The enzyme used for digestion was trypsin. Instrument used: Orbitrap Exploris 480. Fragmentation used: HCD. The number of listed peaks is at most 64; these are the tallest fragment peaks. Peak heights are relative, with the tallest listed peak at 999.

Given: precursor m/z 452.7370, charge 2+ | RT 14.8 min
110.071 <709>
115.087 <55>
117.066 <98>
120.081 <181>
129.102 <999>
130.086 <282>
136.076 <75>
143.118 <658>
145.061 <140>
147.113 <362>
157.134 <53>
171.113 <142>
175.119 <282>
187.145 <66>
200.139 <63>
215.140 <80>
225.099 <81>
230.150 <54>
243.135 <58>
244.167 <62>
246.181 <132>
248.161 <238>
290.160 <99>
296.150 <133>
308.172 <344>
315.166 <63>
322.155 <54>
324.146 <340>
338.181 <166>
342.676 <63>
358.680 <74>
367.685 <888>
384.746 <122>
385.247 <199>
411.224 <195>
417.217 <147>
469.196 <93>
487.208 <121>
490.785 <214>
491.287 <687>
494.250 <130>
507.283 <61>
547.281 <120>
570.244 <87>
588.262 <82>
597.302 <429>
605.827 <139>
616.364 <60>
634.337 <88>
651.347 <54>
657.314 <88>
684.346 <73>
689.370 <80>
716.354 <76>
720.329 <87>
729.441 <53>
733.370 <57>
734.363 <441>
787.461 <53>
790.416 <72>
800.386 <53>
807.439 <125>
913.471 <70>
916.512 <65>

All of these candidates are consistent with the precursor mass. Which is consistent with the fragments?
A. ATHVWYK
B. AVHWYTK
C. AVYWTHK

B, peptide AVHWYTK. Matched ions (b and y): 2 for A, 11 for B and 5 for C.

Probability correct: 99%
Peak annotations: y1+ (147.11) | y2+ (248.16) | y3+ (411.22) | y4+ (597.30) | y5+ (734.36) | y5++ (367.69) | y6++ (417.22) | b2+ (171.11) | b3+ (308.17) | b4+ (494.25) | b5+ (657.31) | y1-H2O+ (129.10) | y1-NH3+ (130.09) | y2-H2O+ (230.15) | y5-H2O+ (716.35) | y5-H2O++ (358.68) | b3-H2O+ (290.16) | a2+ (143.12) | int(HW-CO) (296.15) | int(HW) (324.15) | int(HWY) (487.21) | Imm-H (110.07) | Imm-Y (136.08)